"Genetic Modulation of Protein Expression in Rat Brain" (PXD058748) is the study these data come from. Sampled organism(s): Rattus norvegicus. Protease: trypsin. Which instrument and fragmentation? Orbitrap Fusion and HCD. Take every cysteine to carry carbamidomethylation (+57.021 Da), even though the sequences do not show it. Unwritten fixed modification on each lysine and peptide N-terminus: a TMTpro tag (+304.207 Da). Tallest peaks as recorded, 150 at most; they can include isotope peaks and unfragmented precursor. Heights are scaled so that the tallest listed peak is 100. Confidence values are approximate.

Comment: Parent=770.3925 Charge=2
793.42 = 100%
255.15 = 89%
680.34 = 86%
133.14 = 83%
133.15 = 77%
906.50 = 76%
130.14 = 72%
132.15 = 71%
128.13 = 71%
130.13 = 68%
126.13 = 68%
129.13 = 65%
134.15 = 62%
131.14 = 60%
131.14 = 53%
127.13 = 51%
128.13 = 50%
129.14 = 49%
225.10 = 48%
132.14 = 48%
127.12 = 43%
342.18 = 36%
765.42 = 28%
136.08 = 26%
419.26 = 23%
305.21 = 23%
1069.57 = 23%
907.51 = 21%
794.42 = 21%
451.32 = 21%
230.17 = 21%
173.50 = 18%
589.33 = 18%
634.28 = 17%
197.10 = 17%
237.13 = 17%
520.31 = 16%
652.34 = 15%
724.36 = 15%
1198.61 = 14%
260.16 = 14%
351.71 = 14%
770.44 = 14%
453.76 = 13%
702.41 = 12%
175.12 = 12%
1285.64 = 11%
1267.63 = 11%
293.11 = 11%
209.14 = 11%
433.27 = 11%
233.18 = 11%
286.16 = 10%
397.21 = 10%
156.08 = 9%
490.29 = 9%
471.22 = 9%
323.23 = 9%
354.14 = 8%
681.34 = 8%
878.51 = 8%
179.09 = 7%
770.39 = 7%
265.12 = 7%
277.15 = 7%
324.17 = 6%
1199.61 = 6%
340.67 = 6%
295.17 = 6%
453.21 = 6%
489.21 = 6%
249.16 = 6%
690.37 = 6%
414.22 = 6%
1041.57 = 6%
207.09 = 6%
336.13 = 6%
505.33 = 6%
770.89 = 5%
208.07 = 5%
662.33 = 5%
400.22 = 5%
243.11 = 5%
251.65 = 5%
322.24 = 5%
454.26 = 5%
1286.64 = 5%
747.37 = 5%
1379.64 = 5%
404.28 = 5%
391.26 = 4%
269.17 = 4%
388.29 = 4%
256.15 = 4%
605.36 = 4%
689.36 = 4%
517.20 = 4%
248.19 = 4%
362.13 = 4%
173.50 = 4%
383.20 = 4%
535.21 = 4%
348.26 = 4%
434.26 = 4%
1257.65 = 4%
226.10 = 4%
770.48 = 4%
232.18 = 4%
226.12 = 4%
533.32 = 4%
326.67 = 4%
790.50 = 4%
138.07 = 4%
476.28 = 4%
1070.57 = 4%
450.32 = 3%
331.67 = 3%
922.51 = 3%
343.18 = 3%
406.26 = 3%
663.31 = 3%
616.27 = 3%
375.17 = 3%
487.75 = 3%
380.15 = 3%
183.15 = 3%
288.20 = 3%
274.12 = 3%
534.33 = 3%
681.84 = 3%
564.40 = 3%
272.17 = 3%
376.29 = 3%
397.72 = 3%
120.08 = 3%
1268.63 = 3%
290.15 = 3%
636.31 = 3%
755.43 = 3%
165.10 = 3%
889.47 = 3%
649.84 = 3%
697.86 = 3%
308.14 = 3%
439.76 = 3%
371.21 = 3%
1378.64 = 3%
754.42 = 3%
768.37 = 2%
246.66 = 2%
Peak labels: 255.15 is y2 +HV | 342.18 is y3 +S | 471.22 is y4 +E | 634.28 is y5 +Y | 747.37 is y6 +I | 419.26 is b1 +N | 520.31 is b2 +T | 680.34 is b3 +C | 793.42 is b4 +I | 906.50 is b5 +I | 1069.57 is b6 +Y | 1198.61 is b7 +E | 1285.64 is b8 +S | 237.13 is y2-H2O | 324.17 is y3-H2O | 453.21 is y4-H2O | 616.27 is y5-H2O | 662.33 is b3-H2O | 663.31 is b3-NH3 | 889.47 is b5-NH3 | 1267.63 is b8-H2O | 391.26 is a1 | 652.34 is a3 | 765.42 is a4 | 878.51 is a5 | 1041.57 is a6 | 1257.65 is a8 | 770.39 is p 2+ | 197.10 is internal SH-CO | 207.09 is internal SH-H2O | 225.10 is internal SH | 249.16 is internal IY-CO | 265.12 is internal YE-CO | 274.12 is internal CI | 277.15 is internal IY | 293.11 is internal YE | 336.13 is internal ESH-H2O | 354.14 is internal ESH | 362.13 is internal YES-H2O | 375.17 is internal TCI | 380.15 is internal YES | 517.20 is internal YESH | 136.08 is Y immonium | 305.21 is cleaved tag | 126.13 is tag reporter | 127.12 is tag reporter | 127.13 is tag reporter | 128.13 is tag reporter | 128.13 is tag reporter | 129.13 is tag reporter | 129.14 is tag reporter | 130.13 is tag reporter | 130.14 is tag reporter | 131.14 is tag reporter | 131.14 is tag reporter | 132.14 is tag reporter | 132.15 is tag reporter | 133.14 is tag reporter | 133.15 is tag reporter | 134.15 is tag reporter | 226.10 is internal SH isotope | 256.15 is y2 isotope | 343.18 is y3 isotope | 681.34 is b3 isotope | 770.89 is p 2+ isotope | 794.42 is b4 isotope | 907.51 is b5 isotope | 1070.57 is b6 isotope | 1199.61 is b7 isotope | 1268.63 is b8-H2O isotope | 1286.64 is b8 isotope
ID: NTCIIYESHV
Certainty: 99%
Close rivals: none
Modified residues: only the fixed ones
Monoisotopic mass: 1538.7724 Da
Intensity explained: 80%
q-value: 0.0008
Measured neutral mass: 1538.770 Da